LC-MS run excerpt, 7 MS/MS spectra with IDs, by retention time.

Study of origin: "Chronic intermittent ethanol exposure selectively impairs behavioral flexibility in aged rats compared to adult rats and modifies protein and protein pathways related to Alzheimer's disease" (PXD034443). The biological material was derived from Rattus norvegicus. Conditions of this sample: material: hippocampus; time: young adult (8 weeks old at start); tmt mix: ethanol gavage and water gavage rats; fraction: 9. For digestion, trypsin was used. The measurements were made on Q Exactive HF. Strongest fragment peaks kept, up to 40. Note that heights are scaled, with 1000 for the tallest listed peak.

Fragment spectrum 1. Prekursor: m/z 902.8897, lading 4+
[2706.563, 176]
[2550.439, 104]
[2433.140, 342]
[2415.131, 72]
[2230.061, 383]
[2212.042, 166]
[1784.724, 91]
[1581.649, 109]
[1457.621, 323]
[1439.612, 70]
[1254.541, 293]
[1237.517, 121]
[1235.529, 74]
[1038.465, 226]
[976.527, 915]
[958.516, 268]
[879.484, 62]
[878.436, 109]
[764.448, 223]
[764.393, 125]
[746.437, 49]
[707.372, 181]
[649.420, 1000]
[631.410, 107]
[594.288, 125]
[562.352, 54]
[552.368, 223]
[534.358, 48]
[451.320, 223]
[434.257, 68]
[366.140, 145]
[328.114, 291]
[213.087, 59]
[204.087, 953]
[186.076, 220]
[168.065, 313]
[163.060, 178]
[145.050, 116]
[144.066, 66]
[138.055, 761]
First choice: (+304.21)-EC(+57.02)LGN(+1378.48)C(+57.02)SEPDDPTK(+304.21) - 0.90
PTMs: a TMTpro tag on the N-terminus, carbamidomethylation on C2, an N-glycan of composition HexNAc2Hex6 on N5, carbamidomethylation on C6 and a TMTpro tag on K14
Monoisotopic mass: 3607.5296 Da
Matched intensity: 84%
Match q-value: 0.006
Organism: Rattus norvegicus
Peak identities: 451.320 [y1], 552.368 [y2], 649.420 [y3], 764.448 [y4], 976.527 [y6], 434.257 [b1], 594.288 [b2], 707.372 [b3], 764.393 [b4], 878.436 [b5], 1038.465 [b6], 1254.541 [b8], 1581.649 [b11], 534.358 [y2-H2O], 631.410 [y3-H2O], 746.437 [y4-H2O], 958.516 [y6-H2O], 1237.517 [b8-NH3], 138.055 [oxonium HexNAc fragment], 144.066 [oxonium HexNAc fragment], 168.065 [oxonium HexNAc-2H2O], 186.076 [oxonium HexNAc-H2O], 204.087 [oxonium HexNAc], 366.140 [oxonium HexHexNAc], 2230.061 [Y0], 2433.140 [Y1], 213.087 [internal PD], 328.114 [internal PDD]

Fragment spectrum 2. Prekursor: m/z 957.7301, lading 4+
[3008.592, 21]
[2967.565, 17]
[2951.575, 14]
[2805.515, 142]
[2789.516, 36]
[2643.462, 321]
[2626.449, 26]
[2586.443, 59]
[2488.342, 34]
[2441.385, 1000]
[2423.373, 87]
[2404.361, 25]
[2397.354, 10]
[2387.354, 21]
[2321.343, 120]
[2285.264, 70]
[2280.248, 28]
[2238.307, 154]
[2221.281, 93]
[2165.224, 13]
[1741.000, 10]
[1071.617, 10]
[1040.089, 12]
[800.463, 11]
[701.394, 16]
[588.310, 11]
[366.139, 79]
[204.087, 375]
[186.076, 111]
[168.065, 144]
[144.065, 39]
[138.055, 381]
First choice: (+304.21)-GK(+304.21)ANSTGTLVITNPTR with an N-glycan of about 1590 Da, composition not settled - 0.90
Peak identities: 588.310 [y5], 701.394 [y6], 800.463 [y7], 1071.617 [y10], 138.055 [oxonium HexNAc fragment], 144.065 [oxonium HexNAc fragment], 168.065 [oxonium HexNAc-2H2O], 186.076 [oxonium HexNAc-H2O], 204.087 [oxonium HexNAc], 366.139 [oxonium HexHexNAc], 2238.307 [Y0], 2441.385 [Y1]

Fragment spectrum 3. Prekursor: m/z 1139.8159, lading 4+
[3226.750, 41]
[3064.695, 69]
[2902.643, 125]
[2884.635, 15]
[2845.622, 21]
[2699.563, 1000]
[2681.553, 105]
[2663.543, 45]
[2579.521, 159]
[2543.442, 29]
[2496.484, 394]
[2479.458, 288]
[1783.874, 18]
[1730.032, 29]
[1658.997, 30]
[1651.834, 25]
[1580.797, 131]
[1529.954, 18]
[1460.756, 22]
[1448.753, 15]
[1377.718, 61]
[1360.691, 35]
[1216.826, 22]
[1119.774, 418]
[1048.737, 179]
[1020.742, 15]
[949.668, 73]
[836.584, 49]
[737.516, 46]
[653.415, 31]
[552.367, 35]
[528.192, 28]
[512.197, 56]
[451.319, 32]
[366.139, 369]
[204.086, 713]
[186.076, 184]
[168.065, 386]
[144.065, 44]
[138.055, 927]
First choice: (+304.21)-K(+304.21)VLVAPPSEEANTTK(+304.21), glycosylated (about 2060 Da of glycan, composition uncertain) - 0.90
Peak identities: 451.319 [y1], 552.367 [y2], 653.415 [y3], 1377.718 [y10], 1448.753 [y11], 737.516 [b1], 836.584 [b2], 949.668 [b3], 1048.737 [b4], 1119.774 [b5], 1216.826 [b6], 1529.954 [b9], 1658.997 [b10], 1730.032 [b11], 1360.691 [y10-NH3], 1020.742 [a4], 138.055 [oxonium HexNAc fragment], 144.065 [oxonium HexNAc fragment], 168.065 [oxonium HexNAc-2H2O], 186.076 [oxonium HexNAc-H2O], 204.086 [oxonium HexNAc], 366.139 [oxonium HexHexNAc], 512.197 [oxonium HexHexNAcFuc], 528.192 [oxonium Hex2HexNAc], 2496.484 [Y0], 2699.563 [Y1], 2845.622 [Y1+Fuc], 2902.643 [Y2], 3064.695 [Y3], 3226.750 [Y4]

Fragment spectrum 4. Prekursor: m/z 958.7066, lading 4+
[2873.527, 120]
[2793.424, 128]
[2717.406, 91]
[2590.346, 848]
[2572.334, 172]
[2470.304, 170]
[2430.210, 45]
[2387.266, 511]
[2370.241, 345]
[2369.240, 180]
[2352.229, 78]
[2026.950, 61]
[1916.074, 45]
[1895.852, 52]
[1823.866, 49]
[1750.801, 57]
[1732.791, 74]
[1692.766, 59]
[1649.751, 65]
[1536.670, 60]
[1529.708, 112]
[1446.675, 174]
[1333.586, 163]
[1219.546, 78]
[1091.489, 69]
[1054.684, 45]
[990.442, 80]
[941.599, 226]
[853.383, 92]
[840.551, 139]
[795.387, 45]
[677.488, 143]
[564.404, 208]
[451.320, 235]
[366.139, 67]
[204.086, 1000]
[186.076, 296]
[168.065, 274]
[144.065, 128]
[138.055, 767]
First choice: (+304.21)-WSC(+57.02)DHTQNITYLLK(+304.21) with an N-glycan of about 1445 Da, composition not settled - 0.90
Peak identities: 451.320 [y1], 564.404 [y2], 677.488 [y3], 840.551 [y4], 941.599 [y5], 1054.684 [y6], 853.383 [b4], 990.442 [b5], 1091.489 [b6], 1219.546 [b7], 1333.586 [b8], 1446.675 [b9], 1823.866 [b12], 1529.708 [b10-H2O], 1692.766 [b11-H2O], 138.055 [oxonium HexNAc fragment], 144.065 [oxonium HexNAc fragment], 168.065 [oxonium HexNAc-2H2O], 186.076 [oxonium HexNAc-H2O], 204.086 [oxonium HexNAc], 366.139 [oxonium HexHexNAc], 2387.266 [Y0], 2590.346 [Y1], 2793.424 [Y2]

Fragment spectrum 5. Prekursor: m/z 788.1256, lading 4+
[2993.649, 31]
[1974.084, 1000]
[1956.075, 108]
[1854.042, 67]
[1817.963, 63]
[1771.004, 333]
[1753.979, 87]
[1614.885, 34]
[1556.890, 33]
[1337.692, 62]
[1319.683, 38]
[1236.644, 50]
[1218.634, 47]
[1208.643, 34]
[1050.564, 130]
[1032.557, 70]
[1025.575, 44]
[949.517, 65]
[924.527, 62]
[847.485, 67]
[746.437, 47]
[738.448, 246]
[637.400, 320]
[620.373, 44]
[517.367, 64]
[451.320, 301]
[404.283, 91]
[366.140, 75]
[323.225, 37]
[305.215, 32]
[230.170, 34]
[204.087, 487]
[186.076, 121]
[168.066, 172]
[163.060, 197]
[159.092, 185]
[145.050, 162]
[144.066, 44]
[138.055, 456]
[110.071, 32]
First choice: (+304.21)-VIN(+1378.48)DTWTWK(+304.21) - 0.90
PTMs: a TMTpro tag on the N-terminus, an N-glycan of composition HexNAc2Hex6 on N3 and a TMTpro tag on K9
Monoisotopic mass: 3148.4718 Da
Matched intensity: 76%
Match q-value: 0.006
Organism: Rattus norvegicus
Peak identities: 451.320 [y1], 637.400 [y2], 738.448 [y3], 924.527 [y4], 1025.575 [y5], 404.283 [b1], 517.367 [b2], 746.437 [b4], 847.485 [b5], 620.373 [y2-NH3], 1236.644 [y7-H2O], 138.055 [oxonium HexNAc fragment], 144.066 [oxonium HexNAc fragment], 168.066 [oxonium HexNAc-2H2O], 186.076 [oxonium HexNAc-H2O], 204.087 [oxonium HexNAc], 366.140 [oxonium HexHexNAc], 1771.004 [Y0], 1974.084 [Y1], 159.092 [immonium W], 305.215 [tag ion]

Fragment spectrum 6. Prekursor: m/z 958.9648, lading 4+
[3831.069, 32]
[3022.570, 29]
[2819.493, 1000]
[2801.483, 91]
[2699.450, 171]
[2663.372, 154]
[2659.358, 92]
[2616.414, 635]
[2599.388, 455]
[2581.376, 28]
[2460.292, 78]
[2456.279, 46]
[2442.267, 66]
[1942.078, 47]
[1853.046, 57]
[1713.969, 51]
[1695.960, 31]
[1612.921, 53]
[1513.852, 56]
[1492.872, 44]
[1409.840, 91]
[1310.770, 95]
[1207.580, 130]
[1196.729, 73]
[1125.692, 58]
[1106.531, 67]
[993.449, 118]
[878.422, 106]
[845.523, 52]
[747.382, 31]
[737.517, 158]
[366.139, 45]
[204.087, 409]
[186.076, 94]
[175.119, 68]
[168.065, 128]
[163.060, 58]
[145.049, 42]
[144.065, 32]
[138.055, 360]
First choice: (+304.21)-K(+304.21)PGSFAN(+1216.42)VTIDMC(+57.02)AIIDR - 0.90
PTMs: a TMTpro tag on the N-terminus, a TMTpro tag on K1, an N-glycan of composition HexNAc2Hex5 on N7 and carbamidomethylation on C13
Monoisotopic mass: 3831.8289 Da
Matched intensity: 69%
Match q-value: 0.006
Organism: Rattus norvegicus
Peak identities: 175.119 [y1], 747.382 [y6], 878.422 [y7], 993.449 [y8], 1106.531 [y9], 1207.580 [y10], 737.517 [b1], 1125.692 [b5], 1196.729 [b6], 1310.770 [b7], 1409.840 [b8], 1492.872 [b9-H2O], 138.055 [oxonium HexNAc fragment], 144.065 [oxonium HexNAc fragment], 168.065 [oxonium HexNAc-2H2O], 186.076 [oxonium HexNAc-H2O], 204.087 [oxonium HexNAc], 366.139 [oxonium HexHexNAc], 2616.414 [Y0], 2819.493 [Y1], 3022.570 [Y2]

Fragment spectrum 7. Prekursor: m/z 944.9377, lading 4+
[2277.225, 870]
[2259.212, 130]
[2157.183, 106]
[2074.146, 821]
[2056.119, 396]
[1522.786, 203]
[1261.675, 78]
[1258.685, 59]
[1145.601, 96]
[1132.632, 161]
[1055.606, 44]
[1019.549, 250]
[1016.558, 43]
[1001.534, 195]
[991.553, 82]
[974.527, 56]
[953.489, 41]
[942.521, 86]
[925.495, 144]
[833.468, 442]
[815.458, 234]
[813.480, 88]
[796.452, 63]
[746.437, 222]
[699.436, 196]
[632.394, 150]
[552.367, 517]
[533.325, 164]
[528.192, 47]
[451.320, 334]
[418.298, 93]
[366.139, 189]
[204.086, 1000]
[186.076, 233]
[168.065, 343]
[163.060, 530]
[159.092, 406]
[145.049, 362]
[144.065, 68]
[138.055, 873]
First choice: (+304.21)-IDVNSWIEN(+1702.58)FTK(+304.21) - 0.90
PTMs: a TMTpro tag on the N-terminus, an N-glycan of composition HexNAc2Hex8 on N9 and a TMTpro tag on K12
Monoisotopic mass: 3775.7205 Da
Matched intensity: 83%
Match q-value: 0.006
Organism: Rattus norvegicus
Peak identities: 451.320 [y1], 552.367 [y2], 699.436 [y3], 813.480 [y4], 942.521 [y5], 1055.606 [y6], 418.298 [b1], 533.325 [b2], 632.394 [b3], 746.437 [b4], 833.468 [b5], 1019.549 [b6], 1132.632 [b7], 1261.675 [b8], 1522.786 [b10], 796.452 [y4-NH3], 925.495 [y5-NH3], 815.458 [b5-H2O], 1001.534 [b6-H2O], 991.553 [a6], 138.055 [oxonium HexNAc fragment], 144.065 [oxonium HexNAc fragment], 168.065 [oxonium HexNAc-2H2O], 186.076 [oxonium HexNAc-H2O], 204.086 [oxonium HexNAc], 366.139 [oxonium HexHexNAc], 528.192 [oxonium Hex2HexNAc], 2074.146 [Y0], 2277.225 [Y1], 159.092 [immonium W]